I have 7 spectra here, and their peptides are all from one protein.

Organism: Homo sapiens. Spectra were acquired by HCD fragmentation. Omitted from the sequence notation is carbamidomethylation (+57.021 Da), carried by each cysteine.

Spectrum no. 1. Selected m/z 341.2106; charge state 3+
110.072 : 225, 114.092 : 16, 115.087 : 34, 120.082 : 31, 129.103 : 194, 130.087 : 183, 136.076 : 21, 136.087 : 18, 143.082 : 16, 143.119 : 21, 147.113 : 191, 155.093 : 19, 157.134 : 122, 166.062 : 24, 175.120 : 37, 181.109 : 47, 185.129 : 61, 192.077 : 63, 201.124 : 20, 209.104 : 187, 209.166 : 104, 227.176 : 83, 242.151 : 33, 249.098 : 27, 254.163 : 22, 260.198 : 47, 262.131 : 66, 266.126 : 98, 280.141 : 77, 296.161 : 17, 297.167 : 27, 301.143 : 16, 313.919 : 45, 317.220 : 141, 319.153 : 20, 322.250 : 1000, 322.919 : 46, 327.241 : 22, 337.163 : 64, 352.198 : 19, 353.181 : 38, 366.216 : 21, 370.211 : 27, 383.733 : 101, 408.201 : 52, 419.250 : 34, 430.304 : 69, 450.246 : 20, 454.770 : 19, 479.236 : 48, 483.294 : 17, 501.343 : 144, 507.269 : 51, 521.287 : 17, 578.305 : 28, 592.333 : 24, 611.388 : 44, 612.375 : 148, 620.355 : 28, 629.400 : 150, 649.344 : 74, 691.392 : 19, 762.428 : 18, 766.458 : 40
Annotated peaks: 110.072 H immonium | 129.103 y1-H2O+ | 147.113 y1+ | 130.087 y1-NH3+ | 629.400 y6+ | 612.375 y6-NH3+ | 501.343 y5+ | 317.220 y3+ | 157.134 a2+ | 383.733 y7++ | 280.141 int. AAH | 430.304 y4+ | 337.163 int. AHQ | 185.129 b2+ | 408.201 int. AAHQ | 260.198 y2+ | 766.458 y7+ | 419.250 y8++ | 242.151 int. AIG | 370.211 int. QAIG | 450.246 int. HQAI | 454.770 y9++ | 762.428 b8+ | 521.287 b5+
Suggested sequence: LAAHQAIGLK
Chance of being right: 99%

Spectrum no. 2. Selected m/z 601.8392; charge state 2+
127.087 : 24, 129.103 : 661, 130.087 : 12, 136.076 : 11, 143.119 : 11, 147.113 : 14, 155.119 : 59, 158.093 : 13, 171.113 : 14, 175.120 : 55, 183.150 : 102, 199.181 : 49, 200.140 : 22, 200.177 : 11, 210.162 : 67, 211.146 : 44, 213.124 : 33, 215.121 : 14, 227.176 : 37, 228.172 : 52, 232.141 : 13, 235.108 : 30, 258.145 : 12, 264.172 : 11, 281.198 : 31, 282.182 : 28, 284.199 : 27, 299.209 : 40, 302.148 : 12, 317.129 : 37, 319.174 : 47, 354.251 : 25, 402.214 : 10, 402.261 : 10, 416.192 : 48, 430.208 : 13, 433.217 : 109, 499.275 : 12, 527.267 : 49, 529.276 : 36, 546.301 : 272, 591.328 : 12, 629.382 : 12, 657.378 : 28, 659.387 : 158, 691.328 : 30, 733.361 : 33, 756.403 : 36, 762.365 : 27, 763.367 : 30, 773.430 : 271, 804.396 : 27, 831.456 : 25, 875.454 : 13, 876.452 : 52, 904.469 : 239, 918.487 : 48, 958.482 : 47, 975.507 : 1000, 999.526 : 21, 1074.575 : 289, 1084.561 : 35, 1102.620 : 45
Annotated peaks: 975.507 y9+ | 1074.575 y10+ | 546.301 y5+ | 773.430 y7+ | 904.469 y8+ | 659.387 y6+ | 433.217 y4+ | 210.162 b2-H2O+ | 175.120 y1+ | 228.172 b2+ | 199.181 int. IL-CO | 527.267 b5-NH3+ | 416.192 y4-NH3+ | 319.174 y3+ | 958.482 y9-NH3+ | 211.146 b2-NH3+ | 299.209 b3+ | 317.129 int. AMN | 227.176 int. IL | 756.403 y7-NH3+ | 529.276 y5-NH3+ | 281.198 b3-H2O+ | 657.378 b6+ | 282.182 b3-NH3+ | 171.113 int. VA | 232.141 y2+ | 158.093 y1-NH3+ | 629.382 a6+ | 302.148 y3-NH3+ | 143.119 int. VA-CO | 200.177 a2+
Suggested sequence: KVAMNILNSGR
Chance of being right: 99%

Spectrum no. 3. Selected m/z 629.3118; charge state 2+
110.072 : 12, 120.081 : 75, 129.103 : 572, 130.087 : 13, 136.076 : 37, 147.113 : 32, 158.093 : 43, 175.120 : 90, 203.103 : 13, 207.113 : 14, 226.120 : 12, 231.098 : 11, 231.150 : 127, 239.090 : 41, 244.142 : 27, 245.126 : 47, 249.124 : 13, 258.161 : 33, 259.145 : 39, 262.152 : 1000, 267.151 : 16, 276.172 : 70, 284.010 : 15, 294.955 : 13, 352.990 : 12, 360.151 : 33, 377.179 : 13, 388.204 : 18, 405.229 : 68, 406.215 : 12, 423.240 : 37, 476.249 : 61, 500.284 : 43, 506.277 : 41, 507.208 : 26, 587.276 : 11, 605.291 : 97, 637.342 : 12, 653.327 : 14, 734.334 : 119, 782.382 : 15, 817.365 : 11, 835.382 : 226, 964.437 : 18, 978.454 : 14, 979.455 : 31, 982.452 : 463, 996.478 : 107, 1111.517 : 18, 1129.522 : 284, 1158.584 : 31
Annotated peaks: 262.152 y2+ | 982.452 y8+ | 1129.522 y9+ | 835.382 y7+ | 734.334 y6+ | 996.478 b8+ | 605.291 y5+ | 175.120 y1+ | 120.081 F immonium | 276.172 b2+ | 405.229 b3-H2O+ | 476.249 y4+ | 245.126 y2-NH3+ | 158.093 y1-NH3+ | 506.277 b4-H2O+ | 259.145 b2-NH3+ | 423.240 b3+ | 360.151 y3-NH3+ | 258.161 b2-H2O+ | 244.142 y2-H2O+ | 507.208 int. FTEE | 1111.517 y9-H2O+ | 964.437 y8-H2O+ | 782.382 b6+ | 978.454 b8-H2O+ | 653.327 b5+ | 203.103 int. TE-CO | 377.179 y3+ | 249.124 int. FT | 406.215 b3-NH3+ | 231.098 int. TE | 817.365 y7-H2O+ | 587.276 y5-H2O+
Suggested sequence: KFFTEEVDSR
Chance of being right: 99%

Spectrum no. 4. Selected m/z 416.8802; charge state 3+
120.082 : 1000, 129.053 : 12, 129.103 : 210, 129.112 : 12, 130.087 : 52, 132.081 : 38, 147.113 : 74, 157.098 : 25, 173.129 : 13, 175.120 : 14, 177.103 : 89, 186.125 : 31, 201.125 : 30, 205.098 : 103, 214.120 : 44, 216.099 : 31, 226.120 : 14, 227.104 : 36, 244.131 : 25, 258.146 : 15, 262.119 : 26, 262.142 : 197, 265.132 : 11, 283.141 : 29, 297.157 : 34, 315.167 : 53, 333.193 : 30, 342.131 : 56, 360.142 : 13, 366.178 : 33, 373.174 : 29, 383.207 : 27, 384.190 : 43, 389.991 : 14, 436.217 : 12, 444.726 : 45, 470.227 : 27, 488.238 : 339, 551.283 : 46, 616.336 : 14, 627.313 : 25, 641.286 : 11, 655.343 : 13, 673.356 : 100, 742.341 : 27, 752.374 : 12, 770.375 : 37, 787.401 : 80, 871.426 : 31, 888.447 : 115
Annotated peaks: 120.082 F immonium | 488.238 y4+ | 129.103 y1-H2O+ | 262.142 y2+ | 888.447 y8+ | 205.098 b2+ | 673.356 y6+ | 177.103 a2+ | 787.401 y7+ | 147.113 y1+ | 342.131 int. PED | 315.167 int. VTN | 130.087 y1-NH3+ | 551.283 y11++ | 444.726 y8++ | 214.120 int. GGV | 770.375 y7-NH3+ | 227.104 int. PE | 297.157 int. VTN-H2O | 871.426 y8-NH3+ | 216.099 int. TN | 186.125 int. GK | 201.125 int. VT | 373.174 y3-H2O+ | 470.227 y4-H2O+ | 262.119 b3+ | 244.131 y2-H2O+ | 157.098 int. GV | 258.146 int. GVT | 616.336 y5+ | 655.343 y6-H2O+ | 173.129 int. VT-CO | 436.217 y8-NH3++
Suggested sequence: FGGVTNGKPEDK
Chance of being right: 99%

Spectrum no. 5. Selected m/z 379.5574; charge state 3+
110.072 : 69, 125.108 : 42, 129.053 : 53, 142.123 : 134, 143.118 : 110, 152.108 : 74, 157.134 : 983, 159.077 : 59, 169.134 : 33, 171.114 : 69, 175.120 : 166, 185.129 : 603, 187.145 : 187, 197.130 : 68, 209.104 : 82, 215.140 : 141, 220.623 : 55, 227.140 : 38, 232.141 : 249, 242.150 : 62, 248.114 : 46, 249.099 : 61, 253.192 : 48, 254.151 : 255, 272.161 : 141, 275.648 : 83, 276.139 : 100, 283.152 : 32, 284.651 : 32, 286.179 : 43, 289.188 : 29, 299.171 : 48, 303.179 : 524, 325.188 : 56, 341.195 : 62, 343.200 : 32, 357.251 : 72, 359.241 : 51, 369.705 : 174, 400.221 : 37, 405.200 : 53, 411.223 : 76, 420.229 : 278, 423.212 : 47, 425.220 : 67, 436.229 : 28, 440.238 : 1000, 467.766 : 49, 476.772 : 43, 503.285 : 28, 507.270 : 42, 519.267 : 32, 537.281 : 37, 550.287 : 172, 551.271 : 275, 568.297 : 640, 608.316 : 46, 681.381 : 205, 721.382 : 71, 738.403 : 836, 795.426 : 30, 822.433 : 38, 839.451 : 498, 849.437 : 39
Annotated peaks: 440.238 y4+ | 157.134 a2+ | 738.403 y7+ | 568.297 y5+ | 185.129 b2+ | 303.179 y3+ | 839.451 y8+ | 420.229 y8++ | 551.271 y5-NH3+ | 254.151 int. LTG-H2O | 232.141 y2+ | 681.381 y6+ | 187.145 int. LT-CO | 369.705 y7++ | 175.120 y1+ | 215.140 int. LT | 272.161 int. LTG | 143.118 int. GL-CO | 276.139 y5-NH3++ | 209.104 int. HA | 411.223 y8-H2O++ | 721.382 y7-NH3+ | 110.072 H immonium | 171.114 int. GL | 197.130 int. LT-H2O | 242.150 int. LQ | 341.195 y6++ | 159.077 int. TG | 220.623 y4++ | 467.766 y9-H2O++ | 299.171 int. GLQ | 423.212 y4-NH3+ | 476.772 y9++ | 286.179 int. ALT | 400.221 int. TGLQ | 284.651 y5++ | 343.200 int. ALTG | 436.229 int. GLQH | 503.285 y10-H2O++
Suggested sequence: IALTGLQHAGR
Chance of being right: 99%

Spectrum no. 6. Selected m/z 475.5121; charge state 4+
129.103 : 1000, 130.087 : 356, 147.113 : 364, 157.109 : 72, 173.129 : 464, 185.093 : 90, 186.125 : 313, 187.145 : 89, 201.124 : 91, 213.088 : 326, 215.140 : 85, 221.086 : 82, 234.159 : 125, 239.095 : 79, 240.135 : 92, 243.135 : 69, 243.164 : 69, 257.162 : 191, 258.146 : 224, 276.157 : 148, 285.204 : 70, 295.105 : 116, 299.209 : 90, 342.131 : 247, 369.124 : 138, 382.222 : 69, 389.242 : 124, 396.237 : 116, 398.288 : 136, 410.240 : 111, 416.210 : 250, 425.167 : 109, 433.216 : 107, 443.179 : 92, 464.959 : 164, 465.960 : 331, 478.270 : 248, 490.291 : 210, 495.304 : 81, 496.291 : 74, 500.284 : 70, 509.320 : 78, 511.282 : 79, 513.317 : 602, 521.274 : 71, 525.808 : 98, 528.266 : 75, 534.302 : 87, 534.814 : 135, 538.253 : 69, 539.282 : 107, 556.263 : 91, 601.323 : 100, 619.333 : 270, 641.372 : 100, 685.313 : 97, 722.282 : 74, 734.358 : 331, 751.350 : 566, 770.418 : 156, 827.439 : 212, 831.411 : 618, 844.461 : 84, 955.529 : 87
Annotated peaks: 129.103 y1-H2O+ | 831.411 y7+ | 513.317 b4+ | 147.113 y1+ | 130.087 y1-NH3+ | 734.358 y6+ | 213.088 int. PD | 186.125 int. GK | 619.333 y5+ | 416.210 y7++ | 478.270 b8++ | 342.131 int. PDE | 258.146 y2-H2O+ | 827.439 b7+ | 490.291 y4+ | 257.162 b4++ | 770.418 b6+ | 276.157 y2+ | 398.288 b3+ | 534.814 b9++ | 389.242 y3+ | 601.323 y5-H2O+ | 641.372 b5+ | 525.808 b9-H2O++ | 443.179 int. PDET | 556.263 int. PDETL | 299.209 int. GKI | 185.093 int. PD-CO | 187.145 int. TL-CO | 955.529 b8+ | 215.140 int. TL | 495.304 b4-H2O+ | 496.291 b4-NH3+ | 285.204 b2+ | 243.135 int. LE
Suggested sequence: RKIDQEGKIPDETLEK
Chance of being right: 99%

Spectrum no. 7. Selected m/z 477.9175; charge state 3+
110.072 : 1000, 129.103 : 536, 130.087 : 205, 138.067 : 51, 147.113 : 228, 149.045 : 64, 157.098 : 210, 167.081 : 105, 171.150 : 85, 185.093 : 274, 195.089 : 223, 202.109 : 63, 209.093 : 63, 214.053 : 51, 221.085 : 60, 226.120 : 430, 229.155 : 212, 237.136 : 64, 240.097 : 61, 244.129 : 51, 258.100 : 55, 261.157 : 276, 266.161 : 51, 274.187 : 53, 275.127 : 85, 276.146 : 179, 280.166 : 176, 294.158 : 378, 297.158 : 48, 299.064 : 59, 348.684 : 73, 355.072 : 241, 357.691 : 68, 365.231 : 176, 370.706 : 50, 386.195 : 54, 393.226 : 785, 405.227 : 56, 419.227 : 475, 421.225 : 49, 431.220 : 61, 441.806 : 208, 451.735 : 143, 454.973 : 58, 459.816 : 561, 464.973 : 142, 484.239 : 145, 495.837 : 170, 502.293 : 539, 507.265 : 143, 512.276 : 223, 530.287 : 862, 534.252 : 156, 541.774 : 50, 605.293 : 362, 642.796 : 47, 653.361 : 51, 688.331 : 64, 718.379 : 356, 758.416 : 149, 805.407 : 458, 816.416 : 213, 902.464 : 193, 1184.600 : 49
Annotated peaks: 110.072 H immonium | 530.287 b5+ | 393.226 b4+ | 502.293 a5+ | 129.103 y1-H2O+ | 419.227 y4+ | 805.407 y8+ | 294.158 b3+ | 605.293 y6+ | 718.379 y7+ | 261.157 y2+ | 185.093 int. PS | 147.113 y1+ | 512.276 b5-H2O+ | 195.089 b2+ | 157.098 int. GV | 130.087 y1-NH3+ | 902.464 y9+ | 276.146 b3-H2O+ | 365.231 a4+ | 534.252 y5+ | 507.265 b10++ | 451.735 y9++ | 167.081 int. PS-H2O | 348.684 b7-H2O++ | 357.691 b7++ | 237.136 int. VH | 405.227 b8-H2O++ | 244.129 y2-NH3+ | 266.161 a3+ | 541.774 b11-H2O++ | 421.225 int. VHPS
Suggested sequence: HGVVHPSLADSANK
Chance of being right: 99%

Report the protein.
Complex I assembly factor ACAD9, mitochondrial (ACAD9, Q9H845).

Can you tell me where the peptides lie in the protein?
KFFTEEVDSR (76-85), RKIDQEGKIPDETLEK (85-100), LAAHQAIGLK (142-151), FGGVTNGKPEDK (251-262), KVAMNILNSGR (294-304), IALTGLQHAGR (436-446), HGVVHPSLADSANK (487-500).

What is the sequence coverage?
Out of 621 residues, 83; that is 13%.